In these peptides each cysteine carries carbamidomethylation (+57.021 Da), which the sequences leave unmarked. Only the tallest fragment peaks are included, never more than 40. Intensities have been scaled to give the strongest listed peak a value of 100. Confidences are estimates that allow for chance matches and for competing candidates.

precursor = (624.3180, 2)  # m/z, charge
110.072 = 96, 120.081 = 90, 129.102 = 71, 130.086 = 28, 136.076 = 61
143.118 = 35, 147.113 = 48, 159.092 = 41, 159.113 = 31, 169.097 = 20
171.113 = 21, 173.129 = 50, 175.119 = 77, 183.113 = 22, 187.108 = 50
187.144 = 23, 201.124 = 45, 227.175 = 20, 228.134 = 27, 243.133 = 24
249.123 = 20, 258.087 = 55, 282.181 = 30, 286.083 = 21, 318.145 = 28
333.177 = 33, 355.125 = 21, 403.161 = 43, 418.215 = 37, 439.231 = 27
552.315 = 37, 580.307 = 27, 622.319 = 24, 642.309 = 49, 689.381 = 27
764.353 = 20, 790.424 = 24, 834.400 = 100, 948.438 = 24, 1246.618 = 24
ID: VSLNPDW[Trp->Kynurenin]VADK
Confidence in the match: probable, 90%
Theoretical neutral mass: 1246.6194 Da
Precursor mass error: +1.7 ppm
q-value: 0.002
Observed mass: 1246.621 Da
Annotated peaks:
m/z 834.400: y7
m/z 129.102: y1-H2O
m/z 187.108: b2
m/z 147.113: y1
m/z 403.161: internal PDW[Trp->Kynurenin]
m/z 159.092: immonium W
m/z 333.177: y3
m/z 159.113: a2
m/z 282.181: b3-H2O
m/z 130.086: y1-NH3
m/z 622.319: y5
m/z 948.438: y8
m/z 169.097: b2-H2O

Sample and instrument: The study covers Spodoptera frugiperda and Trichoplusia ni. The sample: strain: Sf21; material: cells; extract: tryptic peptides, high pH reversed-phase prefractionated; method: MaxQuant Andromeda peak list, HCD FTMS. Digestion enzyme: trypsin. These are deconvoluted peaks, so an ion of higher charge, the precursor included, can appear at its 1+ m/z.